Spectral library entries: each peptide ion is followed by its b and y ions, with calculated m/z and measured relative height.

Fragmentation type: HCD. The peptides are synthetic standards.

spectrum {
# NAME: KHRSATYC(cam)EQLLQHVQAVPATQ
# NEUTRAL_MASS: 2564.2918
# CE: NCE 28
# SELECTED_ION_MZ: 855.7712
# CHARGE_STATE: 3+
mz	I(rel)	label
147.076	28	y1
248.124	49	y2
319.161	4	y3
416.214	89	y4
515.282	3	y5
567.261	1	b9 2+
631.291	4	b10 2+
687.833	4	b11 2+
744.375	3	b12 2+
808.404	8	b13 2+
844.442	1	b7
876.934	15	b14 2+
926.468	21	b15 2+
990.497	20	b16 2+
1026.016	53	b17 2+
1075.550	100	b18 2+
1124.076	2	b19 2+
1133.516	1	b9
1159.595	9	b20 2+
1210.119	3	b21 2+
1374.658	1	b11
}

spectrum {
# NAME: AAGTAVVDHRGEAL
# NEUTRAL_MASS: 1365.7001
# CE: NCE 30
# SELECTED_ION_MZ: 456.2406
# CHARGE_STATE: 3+
mz	I(rel)	label
132.102	11	y1
143.081	49	b2
200.103	5	b3
203.139	7	y2
273.156	1	y5 2+
301.151	8	b4
341.685	4	y6 2+
399.199	6	y7 2+
448.733	20	y8 2+
498.267	26	y9 2+
533.786	31	y10 2+
545.304	10	y5
582.791	5	b12 2+
584.309	14	y11 2+
612.820	100	y12 2+
618.310	3	b13 2+
648.339	39	y13 2+
682.363	54	y6
797.390	47	y7
896.458	67	y8
995.527	15	y9
1066.564	9	y10
}

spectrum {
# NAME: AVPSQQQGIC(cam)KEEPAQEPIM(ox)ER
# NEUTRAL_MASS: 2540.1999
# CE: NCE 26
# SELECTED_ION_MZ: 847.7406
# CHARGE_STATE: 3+
mz	I(rel)	label
171.113	14	b2
543.766	45	y9 2+
661.334	36	y5
736.856	5	y12 2+
739.373	9	b7
790.376	18	y6
816.871	18	y13 2+
901.924	32	y15 2+
918.435	14	y7
965.953	14	y16 2+
989.472	9	y8
1029.983	18	y17 2+
1086.525	41	y9
1094.012	9	y18 2+
1137.528	18	y19 2+
1186.054	100	y20 2+
1215.567	5	y10
1455.690	9	b13
}

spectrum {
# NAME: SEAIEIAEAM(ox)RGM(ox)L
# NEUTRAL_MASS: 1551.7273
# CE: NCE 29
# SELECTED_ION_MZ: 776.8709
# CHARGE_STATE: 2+
mz	I(rel)	label
217.082	39	b2
279.137	4	y2
288.119	100	b3
336.159	3	y3
401.203	24	b4
492.260	8	y4
530.246	37	b5
639.295	11	y5
643.330	9	b6
710.332	24	y6
714.367	5	b7
839.375	38	y7
843.409	2	b8
910.412	76	y8
1023.496	40	y9
1152.539	47	y10
1217.583	4	b11
1265.623	6	y11
1274.604	2	b12
1336.660	4	y12
}

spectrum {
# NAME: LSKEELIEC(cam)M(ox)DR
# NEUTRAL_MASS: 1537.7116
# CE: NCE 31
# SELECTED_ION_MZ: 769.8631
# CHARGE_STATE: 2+
mz	I(rel)	label
175.119	36	y1
201.123	10	b2
290.146	9	y2
329.218	23	b3
437.181	8	y3
458.261	61	b4
587.304	47	b5
597.212	40	y4
669.805	74	y10 2+
700.388	44	b6
713.321	44	y11 2+
726.255	100	y5
813.472	19	b7
839.339	86	y6
942.514	6	b8
952.423	56	y7
1081.465	57	y8
1210.508	60	y9
1338.603	5	y10
1364.607	2	b11
1425.635	2	y11
}

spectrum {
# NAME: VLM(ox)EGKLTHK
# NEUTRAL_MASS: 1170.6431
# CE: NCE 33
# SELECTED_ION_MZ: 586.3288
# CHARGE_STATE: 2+
mz	I(rel)	label
147.113	43	y1
213.160	61	b2
284.172	30	y2
360.195	19	b3
385.219	21	y3
480.253	96	y8 2+
498.303	22	y4
536.795	100	y9 2+
626.398	12	y5
683.420	54	y6
812.462	75	y7
959.498	87	y8
1025.545	11	b9
}

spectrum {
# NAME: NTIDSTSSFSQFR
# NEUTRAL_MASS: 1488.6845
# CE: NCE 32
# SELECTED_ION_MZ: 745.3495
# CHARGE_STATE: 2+
mz	I(rel)	label
175.119	13	y1
216.098	63	b2
322.187	8	y2
329.182	10	b3
444.209	6	b4
450.246	5	y3
531.241	2	b5
537.278	20	y4
684.346	15	y5
771.378	25	y6
858.410	44	y7
959.458	28	y8
1046.490	51	y9
1161.517	100	y10
1274.601	32	y11
}

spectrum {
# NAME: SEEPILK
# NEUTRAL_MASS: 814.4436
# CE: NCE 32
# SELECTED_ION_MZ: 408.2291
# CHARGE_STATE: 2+
mz	I(rel)	label
147.113	42	y1
217.082	94	b2
235.670	10	y4 2+
260.197	94	y2
346.124	8	b3
373.281	21	y3
443.177	4	b4
470.334	100	y4
599.376	45	y5
728.419	18	y6
}

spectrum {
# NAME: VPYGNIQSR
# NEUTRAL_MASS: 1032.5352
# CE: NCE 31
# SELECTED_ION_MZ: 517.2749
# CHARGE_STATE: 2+
mz	I(rel)	label
175.119	2	y1
197.128	10	b2
262.151	3	y2
390.210	7	y3
419.214	2	y7 2+
467.741	100	y8 2+
503.294	5	y4
617.337	7	y5
674.358	68	y6
837.421	86	y7
934.474	22	y8
}

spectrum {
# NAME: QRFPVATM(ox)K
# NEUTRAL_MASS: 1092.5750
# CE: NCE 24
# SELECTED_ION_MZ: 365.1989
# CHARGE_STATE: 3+
mz	I(rel)	label
147.113	4	y1
216.621	12	b3 2+
233.620	2	y4 2+
265.148	16	b4 2+
285.167	5	b2
294.148	7	y2
314.682	2	b5 2+
331.681	5	y6 2+
395.196	17	y3
432.235	100	b3
466.233	73	y4
474.242	2	b8 2+
483.266	4	y8 2+
565.301	9	y5
628.357	6	b5
}

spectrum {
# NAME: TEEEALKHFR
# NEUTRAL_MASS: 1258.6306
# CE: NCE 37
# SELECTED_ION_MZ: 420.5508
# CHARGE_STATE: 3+
mz	I(rel)	label
175.119	37	y1
230.127	14	y3 2+
231.098	45	b2
294.174	10	y4 2+
322.187	43	y2
350.716	8	y5 2+
360.140	1	b3
386.235	14	y6 2+
450.756	7	y7 2+
459.246	100	y3
515.277	6	y8 2+
579.799	2	y9 2+
587.341	70	y4
700.425	30	y5
771.462	32	y6
900.505	12	y7
}

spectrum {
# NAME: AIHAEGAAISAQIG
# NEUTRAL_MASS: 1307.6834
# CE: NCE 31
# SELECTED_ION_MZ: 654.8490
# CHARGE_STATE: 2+
mz	I(rel)	label
189.123	36	y2
317.182	8	y3
322.187	12	b3
361.185	8	b8 2+
393.224	9	b4
417.727	12	b9 2+
461.243	31	b10 2+
496.762	5	b11 2+
522.267	11	b5
560.791	3	b12 2+
579.289	10	b6
617.333	3	b13 2+
650.326	36	b7
721.363	100	b8
834.447	70	b9
921.479	27	b10
992.516	13	b11
1120.575	44	b12
}